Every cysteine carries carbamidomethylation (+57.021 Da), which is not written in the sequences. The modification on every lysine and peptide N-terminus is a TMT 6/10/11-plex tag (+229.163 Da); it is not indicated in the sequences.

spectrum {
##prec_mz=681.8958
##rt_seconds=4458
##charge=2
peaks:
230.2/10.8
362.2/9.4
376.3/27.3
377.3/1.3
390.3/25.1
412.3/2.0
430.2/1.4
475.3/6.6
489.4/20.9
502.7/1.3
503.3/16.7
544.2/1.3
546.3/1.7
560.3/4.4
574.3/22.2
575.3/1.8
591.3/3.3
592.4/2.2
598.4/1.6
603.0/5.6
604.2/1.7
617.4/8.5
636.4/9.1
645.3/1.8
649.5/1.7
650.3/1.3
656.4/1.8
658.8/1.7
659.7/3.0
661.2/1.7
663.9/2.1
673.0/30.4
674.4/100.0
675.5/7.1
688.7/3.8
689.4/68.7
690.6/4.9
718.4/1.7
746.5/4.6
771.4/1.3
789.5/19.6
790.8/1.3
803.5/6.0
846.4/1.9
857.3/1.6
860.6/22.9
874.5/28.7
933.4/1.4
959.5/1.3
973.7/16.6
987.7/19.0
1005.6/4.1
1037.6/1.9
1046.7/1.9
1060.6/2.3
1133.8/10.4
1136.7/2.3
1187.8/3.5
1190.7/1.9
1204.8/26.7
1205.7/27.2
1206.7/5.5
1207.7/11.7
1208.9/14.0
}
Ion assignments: 362.2 -> a1, 376.3 -> y1, 377.3 -> y1+i, 390.3 -> b1, 475.3 -> a2, 489.4 -> y2, 503.3 -> b2, 560.3 -> y3, 574.3 -> b3, 575.3 -> b3+i, 617.4 -> y4, 673.0 -> p-H2O²⁺, 674.4 -> y5, 675.5 -> y5+i, 689.4 -> b4, 690.6 -> b4+i, 746.5 -> b5, 789.5 -> y6, 803.5 -> b6, 860.6 -> y7, 874.5 -> b7, 973.7 -> y8, 987.7 -> b8
Plausible peptides:
- CLADGGALK	0.99
Molecular formula: C53[13C]8H105N13[15N]2O17S
Calculated monoisotopic mass: 1361.7743 Da
Mass error: +2.0 ppm
Bond coverage: 8 of 8
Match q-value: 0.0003
Order not shown by the fragments: none

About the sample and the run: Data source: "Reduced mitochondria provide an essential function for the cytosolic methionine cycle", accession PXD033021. Organism of origin: Paratrimastix pyriformis. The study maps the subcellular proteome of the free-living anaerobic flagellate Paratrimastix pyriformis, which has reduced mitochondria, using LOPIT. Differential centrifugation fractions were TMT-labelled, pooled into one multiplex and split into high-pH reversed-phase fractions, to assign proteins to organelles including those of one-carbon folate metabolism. The sample: material: cells; tmt channels: differential centrifugation subcellular fractions (LOPIT). Proteolysis: trypsin. Instrument: Orbitrap Fusion (fragmentation by CID). The fragment scans are low resolution (about ±0.5 m/z).